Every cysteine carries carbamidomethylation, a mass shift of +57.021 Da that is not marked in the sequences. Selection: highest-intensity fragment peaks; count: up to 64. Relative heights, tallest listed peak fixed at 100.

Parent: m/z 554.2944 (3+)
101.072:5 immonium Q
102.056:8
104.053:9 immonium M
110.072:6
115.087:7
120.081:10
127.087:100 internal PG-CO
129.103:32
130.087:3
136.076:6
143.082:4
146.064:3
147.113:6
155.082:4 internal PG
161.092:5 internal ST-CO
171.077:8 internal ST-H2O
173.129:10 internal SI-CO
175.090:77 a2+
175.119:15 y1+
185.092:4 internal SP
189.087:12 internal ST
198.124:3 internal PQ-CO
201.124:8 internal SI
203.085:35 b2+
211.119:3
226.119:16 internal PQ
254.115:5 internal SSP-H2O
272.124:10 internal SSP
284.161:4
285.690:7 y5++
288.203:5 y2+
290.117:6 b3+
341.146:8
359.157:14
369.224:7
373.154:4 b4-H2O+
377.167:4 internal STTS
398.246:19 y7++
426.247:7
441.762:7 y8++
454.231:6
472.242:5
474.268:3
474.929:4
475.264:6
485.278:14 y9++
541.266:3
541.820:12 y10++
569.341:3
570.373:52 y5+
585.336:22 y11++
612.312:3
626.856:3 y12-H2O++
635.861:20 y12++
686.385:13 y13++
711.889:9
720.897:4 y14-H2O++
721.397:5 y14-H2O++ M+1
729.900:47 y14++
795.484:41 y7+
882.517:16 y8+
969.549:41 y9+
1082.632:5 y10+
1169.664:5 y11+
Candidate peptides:
1. AMSTTSISSPQPGKLR: 0.99
Formula: C69H121N21O24S
Precursor error: -0.0 ppm
Matched intensity: 80%
Cleavages seen: 11 of 15
Source protein: Drebrin-like protein (DBNL, Q9UJU6)
Location: 267-282

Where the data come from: In terms of species, the sample is from Homo sapiens. Conditions of this sample: strain: K562; material: cytoplasmic fraction; extract: total protein; method: nanoLC-MS/MS Q Exactive Plus, data-dependent. The proteins underwent trypsin digestion. Fragmentation mode: HCD.